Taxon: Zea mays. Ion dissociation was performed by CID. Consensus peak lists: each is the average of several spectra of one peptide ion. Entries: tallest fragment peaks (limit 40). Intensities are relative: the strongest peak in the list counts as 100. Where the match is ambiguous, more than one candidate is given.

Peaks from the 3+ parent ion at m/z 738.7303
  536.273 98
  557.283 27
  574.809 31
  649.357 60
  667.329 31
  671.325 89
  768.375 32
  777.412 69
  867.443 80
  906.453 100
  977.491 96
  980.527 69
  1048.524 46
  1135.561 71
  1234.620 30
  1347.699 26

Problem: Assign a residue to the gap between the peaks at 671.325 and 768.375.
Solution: The gap is 97.050, which matches proline (P), residue mass 97.053.

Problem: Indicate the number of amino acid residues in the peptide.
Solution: The peptide is 23 residues long.

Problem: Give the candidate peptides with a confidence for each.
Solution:
1. SLVGAENPVLVSAAEQIFGAGGK	99%

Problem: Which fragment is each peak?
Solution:
y6	536.27
y7	649.36
y8	777.41
y9	906.45
y10	977.49
y11	1048.52
y12	1135.56
y13	1234.62
y14	1347.70
b6	557.28
b7	671.33
b8	768.38
b9	867.44
b10	980.53